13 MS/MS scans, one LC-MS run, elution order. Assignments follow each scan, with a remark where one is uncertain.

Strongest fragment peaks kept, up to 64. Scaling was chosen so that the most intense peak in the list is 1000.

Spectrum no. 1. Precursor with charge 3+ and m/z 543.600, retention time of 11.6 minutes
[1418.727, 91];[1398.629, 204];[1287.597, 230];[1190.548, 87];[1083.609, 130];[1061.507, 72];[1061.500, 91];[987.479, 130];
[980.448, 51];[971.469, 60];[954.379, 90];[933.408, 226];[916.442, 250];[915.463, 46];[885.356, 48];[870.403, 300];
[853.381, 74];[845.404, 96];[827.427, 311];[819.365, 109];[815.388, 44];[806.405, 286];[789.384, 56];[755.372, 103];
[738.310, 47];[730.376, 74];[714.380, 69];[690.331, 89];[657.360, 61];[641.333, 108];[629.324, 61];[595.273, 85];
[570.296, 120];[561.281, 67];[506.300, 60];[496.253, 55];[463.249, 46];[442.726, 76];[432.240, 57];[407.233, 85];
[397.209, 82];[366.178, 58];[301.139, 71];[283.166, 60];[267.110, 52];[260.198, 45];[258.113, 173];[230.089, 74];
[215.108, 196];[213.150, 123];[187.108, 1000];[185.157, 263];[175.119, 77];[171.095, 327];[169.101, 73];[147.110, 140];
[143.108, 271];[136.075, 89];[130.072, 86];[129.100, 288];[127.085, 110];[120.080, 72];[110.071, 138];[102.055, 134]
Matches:
  VLEPEKNEEEWAR (prob. 99%)
Fragment annotation: 175.12 [y(1)] | 432.24 [y(3)] | 561.28 [y(4)] | 690.33 [y(5)] | 819.37 [y(6)] | 933.41 [y(7)] | 1061.50 [y(8)] | 1190.55 [y(9)] | 1287.60 [y(10)] | 1398.63 [y(11)-H2O] | 397.21 [b(7)-NH3^2+] | 102.06 [Imm-E]
Apparently also in the isolation window: DVDNAYM(ox)IK, 2+, precursor 542.75. Ions: 260.20 [y(2)] | 407.23 [y(3)] | 570.30 [y(4)] | 641.33 [y(5)] | 870.40 [y(7)]

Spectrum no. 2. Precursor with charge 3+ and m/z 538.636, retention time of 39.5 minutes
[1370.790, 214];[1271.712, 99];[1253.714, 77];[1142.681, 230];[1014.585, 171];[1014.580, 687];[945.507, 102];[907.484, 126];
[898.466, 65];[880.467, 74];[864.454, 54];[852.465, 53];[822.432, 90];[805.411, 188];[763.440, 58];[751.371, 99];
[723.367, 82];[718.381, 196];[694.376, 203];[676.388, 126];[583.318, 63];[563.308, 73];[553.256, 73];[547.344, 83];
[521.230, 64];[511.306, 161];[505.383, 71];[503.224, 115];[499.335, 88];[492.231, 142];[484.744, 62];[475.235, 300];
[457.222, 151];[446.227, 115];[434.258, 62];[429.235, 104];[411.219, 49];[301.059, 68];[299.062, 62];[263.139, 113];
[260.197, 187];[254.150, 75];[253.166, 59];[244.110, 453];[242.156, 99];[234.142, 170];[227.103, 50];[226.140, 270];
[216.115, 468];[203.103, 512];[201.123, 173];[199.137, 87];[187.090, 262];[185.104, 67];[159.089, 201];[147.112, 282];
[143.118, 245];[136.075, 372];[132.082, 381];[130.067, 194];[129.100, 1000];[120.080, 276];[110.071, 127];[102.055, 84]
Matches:
  GWVEKPQILESISK (prob. 99%)
Fragment annotation: 147.11 [y(1)] | 234.14 [y(2)] | 434.26 [y(4)] | 563.31 [y(5)] | 676.39 [y(6)] | 1014.59 [y(9)] | 1142.68 [y(10)] | 1271.71 [y(11)] | 1370.79 [y(12)] | 244.11 [b(2)] | 1253.71 [y(11)-H2O] | 216.12 [a(2)] | 102.06 [Imm-E] | 159.09 [Imm-W]

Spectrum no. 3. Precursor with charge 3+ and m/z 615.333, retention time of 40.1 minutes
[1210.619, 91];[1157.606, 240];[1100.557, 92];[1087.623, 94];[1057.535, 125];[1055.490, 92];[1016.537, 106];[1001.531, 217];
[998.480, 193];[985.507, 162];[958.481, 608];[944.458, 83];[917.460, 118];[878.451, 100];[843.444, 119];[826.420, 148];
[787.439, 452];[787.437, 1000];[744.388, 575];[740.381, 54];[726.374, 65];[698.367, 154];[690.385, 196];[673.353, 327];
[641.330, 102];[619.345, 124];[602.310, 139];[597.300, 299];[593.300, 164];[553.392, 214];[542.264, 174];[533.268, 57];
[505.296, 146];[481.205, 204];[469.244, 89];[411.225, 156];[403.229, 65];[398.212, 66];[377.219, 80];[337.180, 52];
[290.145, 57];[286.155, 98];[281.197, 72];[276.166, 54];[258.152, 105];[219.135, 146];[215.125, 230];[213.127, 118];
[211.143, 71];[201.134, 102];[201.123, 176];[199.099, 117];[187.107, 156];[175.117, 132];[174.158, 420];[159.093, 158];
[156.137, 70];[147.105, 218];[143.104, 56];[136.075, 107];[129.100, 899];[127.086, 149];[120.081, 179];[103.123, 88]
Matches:
  KATETAAAVDVPALEMVK (prob. 99%)
Fragment annotation: 377.22 [y(3)] | 619.35 [y(5)] | 690.39 [y(6)] | 787.44 [y(7)] | 1001.53 [y(9)] | 602.31 [b(6)] | 673.35 [b(7)] | 337.18 [b(7)^2+] | 744.39 [b(8)] | 843.44 [b(9)] | 958.48 [b(10)] | 1057.54 [b(11)] | 129.10 [y(1)-H2O] | 726.37 [b(8)-H2O] | 826.42 [b(9)-NH3] | 411.23 [VDVP internal] | 542.26 [PALEM internal] | 641.33 [PALEMV internal]

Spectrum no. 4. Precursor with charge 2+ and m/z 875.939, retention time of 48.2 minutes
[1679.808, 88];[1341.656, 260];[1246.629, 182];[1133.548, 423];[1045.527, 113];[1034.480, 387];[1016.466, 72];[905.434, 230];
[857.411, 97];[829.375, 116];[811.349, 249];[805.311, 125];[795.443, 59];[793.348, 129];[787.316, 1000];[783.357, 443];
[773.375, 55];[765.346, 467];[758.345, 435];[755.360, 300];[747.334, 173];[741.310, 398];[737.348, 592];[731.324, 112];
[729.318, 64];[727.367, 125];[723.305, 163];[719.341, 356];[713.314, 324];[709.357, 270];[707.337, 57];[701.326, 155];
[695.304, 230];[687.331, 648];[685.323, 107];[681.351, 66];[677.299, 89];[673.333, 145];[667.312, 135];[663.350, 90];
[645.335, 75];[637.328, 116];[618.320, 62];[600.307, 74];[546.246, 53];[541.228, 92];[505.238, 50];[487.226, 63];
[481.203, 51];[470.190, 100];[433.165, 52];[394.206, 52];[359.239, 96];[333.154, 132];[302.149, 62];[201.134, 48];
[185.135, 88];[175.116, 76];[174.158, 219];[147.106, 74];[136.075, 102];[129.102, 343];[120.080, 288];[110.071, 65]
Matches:
  ATFGQLVEFAPNEEAK (prob. 90%)
Fragment annotation: 687.33 [y(6)] | 905.43 [y(8)] | 1034.48 [y(9)] | 1133.55 [y(10)] | 1246.63 [y(11)] | 1679.81 [y(15)] | 505.24 [b(5)] | 618.32 [b(6)] | 129.10 [y(1)-H2O] | 1016.47 [y(9)-H2O] | 302.15 [b(3)-H2O] | 487.23 [b(5)-H2O] | 600.31 [b(6)-H2O] | 333.15 [FGQ internal] | 470.19 [PNEE internal] | 541.23 [PNEEA internal] | 120.08 [Imm-F]

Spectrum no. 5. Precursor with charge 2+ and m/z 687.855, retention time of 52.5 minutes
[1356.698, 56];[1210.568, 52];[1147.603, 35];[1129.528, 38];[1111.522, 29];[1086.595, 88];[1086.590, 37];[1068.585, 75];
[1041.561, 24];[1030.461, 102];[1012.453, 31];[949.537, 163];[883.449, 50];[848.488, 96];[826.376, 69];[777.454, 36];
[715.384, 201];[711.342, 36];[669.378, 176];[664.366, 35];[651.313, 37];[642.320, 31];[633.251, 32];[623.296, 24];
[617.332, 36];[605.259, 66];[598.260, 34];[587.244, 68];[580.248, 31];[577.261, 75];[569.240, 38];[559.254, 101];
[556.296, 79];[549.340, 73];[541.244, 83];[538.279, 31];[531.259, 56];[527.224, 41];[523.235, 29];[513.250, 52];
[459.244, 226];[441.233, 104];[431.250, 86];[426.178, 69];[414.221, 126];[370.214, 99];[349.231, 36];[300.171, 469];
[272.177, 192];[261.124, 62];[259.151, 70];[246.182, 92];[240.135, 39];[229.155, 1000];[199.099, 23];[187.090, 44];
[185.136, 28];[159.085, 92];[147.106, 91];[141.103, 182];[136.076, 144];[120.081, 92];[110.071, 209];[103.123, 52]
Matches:
  EYFSALRDFVK (prob. 90%)
Fragment annotation: 246.18 [y(2)] | 664.37 [y(5)] | 777.45 [y(6)] | 848.49 [y(7)] | 527.22 [b(4)] | 598.26 [b(5)] | 711.34 [b(6)] | 1129.53 [b(9)] | 229.16 [y(2)-NH3] | 580.25 [b(5)-H2O] | 1111.52 [b(9)-H2O] | 1210.57 [b(10)-H2O] | 120.08 [Imm-F] | 136.08 [Imm-Y]

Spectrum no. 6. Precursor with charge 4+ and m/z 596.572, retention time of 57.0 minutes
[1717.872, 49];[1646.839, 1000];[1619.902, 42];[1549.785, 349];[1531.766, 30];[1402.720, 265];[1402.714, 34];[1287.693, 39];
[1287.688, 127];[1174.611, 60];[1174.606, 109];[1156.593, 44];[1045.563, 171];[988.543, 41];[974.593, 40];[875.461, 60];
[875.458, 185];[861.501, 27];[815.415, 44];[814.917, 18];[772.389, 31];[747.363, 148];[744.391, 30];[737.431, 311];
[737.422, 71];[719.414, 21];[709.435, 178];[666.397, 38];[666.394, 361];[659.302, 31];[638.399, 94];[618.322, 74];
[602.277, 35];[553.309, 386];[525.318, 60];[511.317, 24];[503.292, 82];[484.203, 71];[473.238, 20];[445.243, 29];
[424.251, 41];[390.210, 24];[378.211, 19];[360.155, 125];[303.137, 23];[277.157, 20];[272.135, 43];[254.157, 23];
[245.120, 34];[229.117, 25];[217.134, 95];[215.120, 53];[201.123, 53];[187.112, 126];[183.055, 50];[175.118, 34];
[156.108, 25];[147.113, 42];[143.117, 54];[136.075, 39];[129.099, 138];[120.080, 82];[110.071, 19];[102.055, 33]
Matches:
  RPGLELAPFDLEGIKEDLTNR (prob. 99%)
Fragment annotation: 175.12 [y(1)] | 390.21 [y(3)] | 503.29 [y(4)] | 618.32 [y(5)] | 747.36 [y(6)] | 875.46 [y(7)] | 988.54 [y(8)] | 1045.56 [y(9)] | 1174.61 [y(10)] | 1287.69 [y(11)] | 1402.72 [y(12)] | 1549.79 [y(13)] | 1646.84 [y(14)] | 1717.87 [y(15)] | 553.31 [b(5)] | 277.16 [b(5)^2+] | 666.39 [b(6)] | 737.43 [b(7)] | 272.14 [y(2)-NH3] | 1156.59 [y(10)-H2O] | 1531.77 [y(13)-H2O] | 814.92 [y(14)-H2O^2+] | 815.42 [y(14)-NH3^2+] | 719.41 [b(7)-H2O] | 525.32 [a(5)] | 638.40 [a(6)] | 709.44 [a(7)] | 201.12 [DL-CO internal] | 229.12 [DL internal] | 360.16 [PFD internal] | 473.24 [PFDL internal] | 659.30 [PFDLEG internal] | 102.06 [Imm-E] | 120.08 [Imm-F]

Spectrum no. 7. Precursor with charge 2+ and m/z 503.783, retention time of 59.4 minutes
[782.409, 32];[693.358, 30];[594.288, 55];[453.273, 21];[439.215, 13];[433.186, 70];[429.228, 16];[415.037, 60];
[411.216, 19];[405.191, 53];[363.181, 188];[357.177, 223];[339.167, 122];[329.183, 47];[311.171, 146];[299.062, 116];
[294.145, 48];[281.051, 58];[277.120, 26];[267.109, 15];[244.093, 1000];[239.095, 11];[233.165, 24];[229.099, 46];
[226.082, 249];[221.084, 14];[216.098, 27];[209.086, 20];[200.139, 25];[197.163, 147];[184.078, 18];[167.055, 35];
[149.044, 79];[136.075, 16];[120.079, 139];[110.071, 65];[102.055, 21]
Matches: no confident match

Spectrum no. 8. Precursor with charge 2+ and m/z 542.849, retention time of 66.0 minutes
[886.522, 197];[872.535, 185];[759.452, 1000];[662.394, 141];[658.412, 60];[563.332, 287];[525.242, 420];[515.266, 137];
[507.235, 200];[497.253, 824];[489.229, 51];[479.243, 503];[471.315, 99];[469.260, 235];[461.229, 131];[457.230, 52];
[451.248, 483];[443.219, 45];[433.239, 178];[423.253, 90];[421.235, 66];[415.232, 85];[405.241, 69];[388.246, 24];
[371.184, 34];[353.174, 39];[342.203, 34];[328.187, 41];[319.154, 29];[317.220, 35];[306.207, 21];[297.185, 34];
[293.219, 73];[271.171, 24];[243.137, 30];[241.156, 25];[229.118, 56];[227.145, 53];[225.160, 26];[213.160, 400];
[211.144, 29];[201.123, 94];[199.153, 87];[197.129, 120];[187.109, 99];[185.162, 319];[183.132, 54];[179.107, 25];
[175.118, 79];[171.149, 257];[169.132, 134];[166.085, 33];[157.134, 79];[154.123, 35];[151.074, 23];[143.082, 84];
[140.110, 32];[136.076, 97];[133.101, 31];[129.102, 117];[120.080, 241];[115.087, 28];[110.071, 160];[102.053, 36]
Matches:
  VLLPVFALGR (prob. 35%)
  VLIPVFALGR (prob. 35%)
Mass alone cannot separate the I and L versions.
Fragment annotation (first sequence): 175.12 [y(1)] | 563.33 [y(5)] | 662.39 [y(6)] | 759.45 [y(7)] | 872.54 [y(8)] | 213.16 [b(2)] | 185.16 [a(2)] | 415.23 [PVFA internal] | 120.08 [Imm-F]

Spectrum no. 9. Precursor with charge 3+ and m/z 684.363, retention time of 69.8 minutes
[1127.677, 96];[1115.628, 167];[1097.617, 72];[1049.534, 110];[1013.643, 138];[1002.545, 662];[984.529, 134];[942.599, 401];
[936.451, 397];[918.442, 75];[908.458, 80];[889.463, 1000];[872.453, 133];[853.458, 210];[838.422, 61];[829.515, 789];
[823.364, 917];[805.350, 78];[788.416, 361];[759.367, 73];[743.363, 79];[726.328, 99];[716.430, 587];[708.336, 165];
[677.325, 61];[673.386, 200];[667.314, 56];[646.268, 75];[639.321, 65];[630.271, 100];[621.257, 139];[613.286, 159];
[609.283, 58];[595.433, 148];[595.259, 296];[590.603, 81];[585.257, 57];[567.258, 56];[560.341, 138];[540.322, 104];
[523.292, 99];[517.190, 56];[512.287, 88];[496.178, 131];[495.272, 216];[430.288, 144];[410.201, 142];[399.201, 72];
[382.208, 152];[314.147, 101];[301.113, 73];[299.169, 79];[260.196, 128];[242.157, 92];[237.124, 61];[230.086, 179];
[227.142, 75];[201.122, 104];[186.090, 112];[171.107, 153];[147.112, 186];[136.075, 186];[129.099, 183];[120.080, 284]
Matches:
  YM(ox)GQVLDILLTDNEGIIK (prob. 99%)
Fragment annotation: 147.11 [y(1)] | 260.20 [y(2)] | 673.39 [y(6)] | 788.42 [y(7)] | 889.46 [y(8)] | 1002.55 [y(9)] | 1115.63 [y(10)] | 595.26 [b(5)] | 708.34 [b(6)] | 823.36 [b(7)] | 936.45 [b(8)] | 1049.53 [b(9)] | 984.53 [y(9)-H2O] | 1097.62 [y(10)-H2O] | 759.37 [b(7)-CH4SO] | 805.35 [b(7)-H2O] | 872.45 [b(8)-CH4SO] | 918.44 [b(8)-H2O] | 567.26 [a(5)] | 908.46 [a(8)] | 301.11 [NEG internal] | 136.08 [Imm-Y]
Apparently also in the isolation window: LGANAILGVSLAAAK, 2+, precursor 684.91. Ions: 560.34 [y(6)] | 716.43 [y(8)] | 829.52 [y(9)] | 942.60 [y(10)] | 1127.68 [y(12)]

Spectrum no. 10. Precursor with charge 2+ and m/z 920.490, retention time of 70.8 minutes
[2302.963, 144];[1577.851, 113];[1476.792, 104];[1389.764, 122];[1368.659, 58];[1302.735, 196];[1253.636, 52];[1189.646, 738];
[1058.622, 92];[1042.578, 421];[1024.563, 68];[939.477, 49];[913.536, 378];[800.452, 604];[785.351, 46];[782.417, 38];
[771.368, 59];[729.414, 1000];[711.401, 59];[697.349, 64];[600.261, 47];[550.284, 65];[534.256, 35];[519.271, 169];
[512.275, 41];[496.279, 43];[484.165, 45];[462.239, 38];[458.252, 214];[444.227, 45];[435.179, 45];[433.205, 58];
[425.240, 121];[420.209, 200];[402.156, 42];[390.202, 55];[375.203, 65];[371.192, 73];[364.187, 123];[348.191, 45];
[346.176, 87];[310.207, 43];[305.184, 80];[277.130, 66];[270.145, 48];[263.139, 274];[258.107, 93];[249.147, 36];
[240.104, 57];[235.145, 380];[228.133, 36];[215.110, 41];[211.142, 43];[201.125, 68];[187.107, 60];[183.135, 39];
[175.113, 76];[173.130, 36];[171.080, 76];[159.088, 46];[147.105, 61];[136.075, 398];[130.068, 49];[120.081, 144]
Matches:
  YVTSSLFELAPLVDSAK (prob. 99%)
Fragment annotation: 305.18 [y(3)] | 420.21 [y(4)] | 729.41 [y(7)] | 800.45 [y(8)] | 913.54 [y(9)] | 1042.58 [y(10)] | 1189.65 [y(11)] | 1302.74 [y(12)] | 1389.76 [y(13)] | 1476.79 [y(14)] | 1577.85 [y(15)] | 263.14 [b(2)] | 364.19 [b(3)] | 201.13 [y(2)-NH3] | 711.40 [y(7)-H2O] | 1024.56 [y(10)-H2O] | 346.18 [b(3)-H2O] | 433.21 [b(4)-H2O] | 235.15 [a(2)] | 211.14 [PL internal] | 348.19 [SLF internal] | 390.20 [LFE internal] | 425.24 [PLVD internal] | 512.28 [PLVDS internal] | 120.08 [Imm-F] | 136.08 [Imm-Y]

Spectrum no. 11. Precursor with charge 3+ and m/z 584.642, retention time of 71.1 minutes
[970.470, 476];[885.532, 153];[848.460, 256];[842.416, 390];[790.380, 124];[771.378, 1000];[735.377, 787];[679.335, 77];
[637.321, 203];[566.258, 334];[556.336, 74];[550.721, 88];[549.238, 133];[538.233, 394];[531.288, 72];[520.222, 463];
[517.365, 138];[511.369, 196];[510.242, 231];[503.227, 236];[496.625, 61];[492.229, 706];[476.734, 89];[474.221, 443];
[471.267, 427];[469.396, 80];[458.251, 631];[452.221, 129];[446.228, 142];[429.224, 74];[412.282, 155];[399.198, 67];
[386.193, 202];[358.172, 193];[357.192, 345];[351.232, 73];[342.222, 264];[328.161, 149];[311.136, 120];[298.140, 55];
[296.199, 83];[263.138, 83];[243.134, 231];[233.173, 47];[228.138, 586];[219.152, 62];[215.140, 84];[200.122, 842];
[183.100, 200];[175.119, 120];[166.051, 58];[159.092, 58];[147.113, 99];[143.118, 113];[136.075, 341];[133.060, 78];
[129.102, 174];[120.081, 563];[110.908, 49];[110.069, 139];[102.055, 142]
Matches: unidentified

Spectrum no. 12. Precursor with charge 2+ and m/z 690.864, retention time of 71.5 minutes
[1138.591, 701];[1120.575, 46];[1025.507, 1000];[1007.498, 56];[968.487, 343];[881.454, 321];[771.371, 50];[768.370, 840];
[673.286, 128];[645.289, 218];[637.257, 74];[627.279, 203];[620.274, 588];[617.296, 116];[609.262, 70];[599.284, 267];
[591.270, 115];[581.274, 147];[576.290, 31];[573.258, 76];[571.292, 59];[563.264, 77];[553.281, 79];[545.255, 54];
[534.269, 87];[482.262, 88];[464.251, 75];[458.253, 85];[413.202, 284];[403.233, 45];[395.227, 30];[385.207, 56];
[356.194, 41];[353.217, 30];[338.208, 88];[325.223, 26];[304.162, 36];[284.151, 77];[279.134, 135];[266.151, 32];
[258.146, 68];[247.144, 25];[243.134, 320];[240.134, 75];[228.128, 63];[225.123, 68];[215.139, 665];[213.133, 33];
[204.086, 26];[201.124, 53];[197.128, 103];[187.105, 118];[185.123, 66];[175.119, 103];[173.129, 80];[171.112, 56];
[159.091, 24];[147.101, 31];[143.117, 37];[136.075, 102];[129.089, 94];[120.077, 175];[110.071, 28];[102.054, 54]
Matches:
  EILGSIFSMVER (prob. 99%)
Fragment annotation: 175.12 [y(1)] | 304.16 [y(2)] | 403.23 [y(3)] | 534.27 [y(4)] | 768.37 [y(6)] | 881.45 [y(7)] | 968.49 [y(8)] | 1025.51 [y(9)] | 1138.59 [y(10)] | 243.13 [b(2)] | 1007.50 [y(9)-H2O] | 1120.58 [y(10)-H2O] | 225.12 [b(2)-H2O] | 338.21 [b(3)-H2O] | 395.23 [b(4)-H2O] | 482.26 [b(5)-H2O] | 102.05 [a(1)] | 215.14 [a(2)] | 143.12 [LG-CO internal] | 171.11 [LG internal] | 173.13 [SI-CO internal] | 201.12 [SI internal] | 240.13 [LGS-H2O internal] | 258.15 [LGS internal]

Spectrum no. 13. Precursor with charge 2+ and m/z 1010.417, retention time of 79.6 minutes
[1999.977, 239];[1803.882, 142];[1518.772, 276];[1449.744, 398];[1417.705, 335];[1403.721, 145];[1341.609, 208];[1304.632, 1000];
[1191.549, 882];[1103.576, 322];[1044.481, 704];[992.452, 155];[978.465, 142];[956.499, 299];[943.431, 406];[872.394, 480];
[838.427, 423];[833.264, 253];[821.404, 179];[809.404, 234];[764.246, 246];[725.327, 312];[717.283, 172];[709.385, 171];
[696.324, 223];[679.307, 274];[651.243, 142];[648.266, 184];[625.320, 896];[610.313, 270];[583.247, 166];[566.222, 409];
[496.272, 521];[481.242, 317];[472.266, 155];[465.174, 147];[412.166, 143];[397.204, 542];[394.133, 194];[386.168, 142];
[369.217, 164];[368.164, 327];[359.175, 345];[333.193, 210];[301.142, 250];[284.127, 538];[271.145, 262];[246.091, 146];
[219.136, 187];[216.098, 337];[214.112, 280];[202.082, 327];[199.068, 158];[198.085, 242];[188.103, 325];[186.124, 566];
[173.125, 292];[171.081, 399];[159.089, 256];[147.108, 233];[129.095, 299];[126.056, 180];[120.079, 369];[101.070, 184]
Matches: no confident match

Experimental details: Protein digestion was performed with trypsin.